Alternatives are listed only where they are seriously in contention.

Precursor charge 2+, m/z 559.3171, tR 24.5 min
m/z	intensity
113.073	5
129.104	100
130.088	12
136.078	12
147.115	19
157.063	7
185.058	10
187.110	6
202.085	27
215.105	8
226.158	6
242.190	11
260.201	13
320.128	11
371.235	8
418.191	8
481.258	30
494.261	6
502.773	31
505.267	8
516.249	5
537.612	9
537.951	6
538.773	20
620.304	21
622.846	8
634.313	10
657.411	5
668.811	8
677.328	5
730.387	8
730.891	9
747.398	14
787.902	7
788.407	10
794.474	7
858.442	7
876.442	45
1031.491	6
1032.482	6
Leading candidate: IKEIETQEK
Match probability: 0.99
Calculated monoisotopic mass: 1116.6027 Da | Matched intensity: 48% | Bonds covered: 6 of 8 | Protein: NlpC/P60 family protein (RAK27_03750, A0AAW9JR37) | Location: 41-49 | Organism: Carnobacterium maltaromaticum
Peaks accounted for: 147.12 [y1]; 505.27 [y4]; 634.31 [y5]; 747.40 [y6]; 876.44 [y7]; 502.77 [y8 2+]; 242.19 [b2]; 371.24 [b3]; 129.10 [y1-H2O]; 130.09 [y1-NH3]; 494.26 [y8-NH3 2+]

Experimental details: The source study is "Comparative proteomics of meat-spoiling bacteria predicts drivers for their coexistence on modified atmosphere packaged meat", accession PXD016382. Sample details: material: bacterial cells; medium: meat simulation medium; time: exponential growth phase. The protease used was trypsin. MS/MS on Q Exactive HF-X, fragmentation by HCD.